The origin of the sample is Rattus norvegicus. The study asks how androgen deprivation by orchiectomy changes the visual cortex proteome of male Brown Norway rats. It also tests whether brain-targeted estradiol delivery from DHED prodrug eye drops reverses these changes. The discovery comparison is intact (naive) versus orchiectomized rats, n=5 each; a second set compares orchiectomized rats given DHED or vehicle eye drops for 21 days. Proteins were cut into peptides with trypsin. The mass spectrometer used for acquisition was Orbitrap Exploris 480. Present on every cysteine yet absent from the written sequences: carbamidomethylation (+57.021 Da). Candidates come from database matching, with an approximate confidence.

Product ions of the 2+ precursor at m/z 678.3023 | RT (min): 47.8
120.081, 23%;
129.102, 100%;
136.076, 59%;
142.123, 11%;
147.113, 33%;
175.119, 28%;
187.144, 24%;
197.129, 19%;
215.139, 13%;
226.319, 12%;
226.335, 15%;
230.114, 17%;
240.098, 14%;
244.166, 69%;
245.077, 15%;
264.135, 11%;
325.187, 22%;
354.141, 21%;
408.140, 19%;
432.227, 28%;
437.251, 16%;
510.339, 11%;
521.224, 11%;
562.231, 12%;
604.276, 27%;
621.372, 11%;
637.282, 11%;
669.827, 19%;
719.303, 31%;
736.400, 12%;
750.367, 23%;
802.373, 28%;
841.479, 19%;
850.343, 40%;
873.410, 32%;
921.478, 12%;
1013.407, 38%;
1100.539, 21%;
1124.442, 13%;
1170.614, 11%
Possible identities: {"LTQYMDGN(+0.98)GMPK": "98%"}
Modified residues: deamidation on N8 | Elemental formula: C57H90N14O20S2 | Calculated monoisotopic mass: 1354.5897 Da | Precursor mass error: +0.2 ppm | Backbone bonds with an ion: 8 of 11 | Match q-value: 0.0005 | Taxon: Rattus norvegicus | Residues the ladder does not order: L1-T2, G7-N8, G9-M10
Fragment assignments:
mz,ion
147.113,y1 +K
244.166,y2 +P
432.227,y4 +GM
604.276,y6 +GN(+0.98)
719.303,y7 +D
850.343,y8 +M
1013.407,y9 +Y
215.139,b2 +LT
129.102,y1-H2O
1124.442,y10-NH3
562.231,y10-H2O++
197.129,b2-H2O
325.187,b3-H2O
187.144,a2
230.114,int. TQ
136.076,imm. Y